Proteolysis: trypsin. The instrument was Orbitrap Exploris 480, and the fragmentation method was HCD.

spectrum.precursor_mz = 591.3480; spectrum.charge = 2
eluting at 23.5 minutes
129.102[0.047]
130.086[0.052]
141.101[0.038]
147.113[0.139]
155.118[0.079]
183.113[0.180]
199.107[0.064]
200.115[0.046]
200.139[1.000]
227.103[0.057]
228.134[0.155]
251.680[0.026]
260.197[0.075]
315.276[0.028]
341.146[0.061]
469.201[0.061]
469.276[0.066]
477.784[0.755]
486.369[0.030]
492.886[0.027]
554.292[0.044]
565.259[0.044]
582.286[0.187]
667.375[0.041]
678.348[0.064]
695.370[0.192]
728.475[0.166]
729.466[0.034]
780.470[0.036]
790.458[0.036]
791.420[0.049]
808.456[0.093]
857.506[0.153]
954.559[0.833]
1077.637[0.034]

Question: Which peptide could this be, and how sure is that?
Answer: NLPENQLLIK
Match confidence: 99%

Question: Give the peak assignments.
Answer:
- y1-H2O, 129.102
- y1-NH3, 130.086
- y1, 147.113
- int. PE-CO, 199.107
- a2, 200.139
- int. PE, 227.103
- b2, 228.134
- y2, 260.197
- int. PEN, 341.146
- int. PENQ, 469.201
- int. NQLL, 469.276
- y8(2+), 477.784
- y4, 486.369
- int. PENQL, 582.286
- int. PENQLL, 695.370
- y7, 857.506
- y8, 954.559

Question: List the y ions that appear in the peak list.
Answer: y1, y2, y4, y7 and y8.

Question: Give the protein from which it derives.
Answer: Helix-turn-helix domain-containing protein (CPZ25_018555, A0A4P9CC36), residues 59 to 68.

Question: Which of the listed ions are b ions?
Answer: b2.

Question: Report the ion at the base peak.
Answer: It is a2 at m/z 200.139: the first 2 residues (NL), charge 1+, minus CO.